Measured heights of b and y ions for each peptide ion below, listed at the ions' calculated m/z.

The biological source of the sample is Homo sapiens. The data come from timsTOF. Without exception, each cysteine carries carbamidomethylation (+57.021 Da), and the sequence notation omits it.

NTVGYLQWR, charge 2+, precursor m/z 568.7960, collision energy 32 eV
361.198|34%[y2]  489.257|34%[y3]  535.251|92%[b5]  602.341|62%[y4]  765.404|7%[y5]  822.426|100%[y6]  921.494|54%[y7]  962.473|31%[b8]

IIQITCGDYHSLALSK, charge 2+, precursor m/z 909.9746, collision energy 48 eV
227.175|96%[b2]  234.145|56%[y2]  355.234|23%[b3]  418.266|100%[y4]  468.318|62%[b4]  531.350|41%[y5]  569.366|40%[b5]  618.382|63%[y6]
755.441|48%[y7]  918.504|57%[y8]  1033.531|53%[y9]  1090.553|20%[y10]  1250.583|50%[y11]  1351.631|35%[y12]  1464.715|14%[y13]  1472.720|35%[b13]

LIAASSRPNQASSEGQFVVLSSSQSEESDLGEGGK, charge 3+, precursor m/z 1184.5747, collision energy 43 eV
369.250|44%[b4]  447.220|62%[y5]  560.304|48%[y6]  675.331|63%[y7]  699.415|54%[b7]  762.363|38%[y8]  799.400|36%[b16^2]  805.363|71%[y16^2]
872.934|59%[b17^2]  891.405|43%[y9]  904.431|16%[y18^2]  922.469|81%[b18^2]  972.003|64%[b19^2]  1020.448|32%[y10]  1028.545|55%[b20^2]  1107.480|44%[y11]
1115.577|100%[b22^2]  1178.543|30%[y23^2]  1223.122|63%[b24^2]  1266.638|59%[b25^2]  1322.571|62%[y13]  1331.159|47%[b26^2]  1395.681|49%[b27^2]  1409.603|48%[y14]
1496.635|50%[y15]  1505.205|34%[y29^2]

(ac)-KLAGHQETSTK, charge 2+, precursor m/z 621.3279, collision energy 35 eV
284.197|62%[b2]  355.234|55%[b3]  830.400|100%[y7]  887.422|46%[y8]  907.463|70%[b8]  958.459|64%[y9]

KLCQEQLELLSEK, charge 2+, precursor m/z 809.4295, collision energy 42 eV
276.155|76%[y2]  363.187|61%[y3]  402.217|62%[b3]  476.271|97%[y4]  589.356|21%[y5]  659.318|72%[b5]  718.398|100%[y6]  787.377|45%[b6]
900.461|70%[b7]  959.541|86%[y8]  1029.503|46%[b8]  1255.672|39%[b10]  1471.746|36%[b12]

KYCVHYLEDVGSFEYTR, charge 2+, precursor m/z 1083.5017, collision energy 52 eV
452.196|80%[b3]  551.265|100%[b4]  568.273|77%[y4]  688.324|53%[b5]  851.387|81%[b6]  859.394|59%[y7]  958.463|62%[y8]  1202.532|98%[y10]
1208.541|52%[b9]

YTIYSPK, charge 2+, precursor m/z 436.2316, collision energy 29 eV
244.166|57%[y2]  265.118|38%[b2]  331.198|100%[y3]  494.261|42%[y4]  541.266|90%[b4]  607.345|45%[y5]  708.393|77%[y6]

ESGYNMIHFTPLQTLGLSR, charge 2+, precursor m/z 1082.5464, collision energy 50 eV
437.167|100%[b4]  646.388|69%[y6]  682.250|24%[b6]  795.334|47%[b7]  887.531|41%[y8]  932.393|28%[b8]  984.584|66%[y9]  1079.462|74%[b9]
1085.631|35%[y10]  1180.509|56%[b10]  1369.759|13%[y12]

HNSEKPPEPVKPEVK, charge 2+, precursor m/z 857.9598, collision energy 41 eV
252.109|17%[b2]  339.141|60%[b3]  468.184|23%[b4]  472.277|79%[y4]  596.279|86%[b5]  600.372|46%[y5]  693.331|28%[b6]  796.493|100%[y7]
919.427|38%[b8]  1022.588|26%[y9]  1119.641|33%[y10]  1243.643|54%[b11]  1463.810|45%[y13]

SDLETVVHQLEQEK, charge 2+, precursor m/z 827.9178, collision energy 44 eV
316.150|96%[b3]  445.193|80%[b4]  533.257|38%[y4]  546.241|100%[b5]  646.341|53%[y5]  774.399|76%[y6]  881.436|41%[b8]  911.458|62%[y7]
1010.527|38%[y8]  1122.579|36%[b10]  1210.643|27%[y10]

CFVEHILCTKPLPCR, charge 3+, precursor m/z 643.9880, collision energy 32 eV
308.106|9%[b2]  393.684|12%[b6^2]  407.175|29%[b3]  432.202|6%[y3]  516.260|12%[y8^2]  536.217|7%[b4]  545.286|13%[y4]  572.802|8%[y9^2]
629.344|18%[y10^2]  642.339|100%[y5]  644.812|11%[b10^2]  673.276|13%[b5]  693.339|13%[b11^2]  697.873|10%[y11^2]  762.395|15%[y12^2]  770.434|17%[y6]
786.360|8%[b6]  798.407|12%[b13^2]  811.929|20%[y13^2]  871.482|13%[y7]  899.444|8%[b7]  1059.475|9%[b8]  1144.597|3%[y9]  1160.523|1%[b9]
1257.681|7%[y10]

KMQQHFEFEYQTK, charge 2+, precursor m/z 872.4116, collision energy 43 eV
376.219|48%[y3]  539.282|100%[y4]  668.325|38%[y5]  800.387|41%[b6]  1076.498|55%[b8]  1228.563|45%[y9]  1356.622|8%[y10]

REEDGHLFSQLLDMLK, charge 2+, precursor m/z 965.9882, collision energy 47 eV
415.194|47%[b3]  506.264|36%[y4]  530.221|78%[b4]  587.242|100%[b5]  724.301|53%[b6]  732.432|57%[y6]  837.385|43%[b7]  984.453|58%[b8]

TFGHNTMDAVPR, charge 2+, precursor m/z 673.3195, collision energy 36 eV
272.172|49%[y2]  306.145|64%[b3]  442.277|73%[y4]  557.247|54%[b5]  557.304|44%[y5]  688.345|16%[y6]  789.392|100%[y7]  903.435|45%[y8]
904.362|79%[b8]  975.399|38%[b9]  1074.467|49%[b10]  1097.516|35%[y10]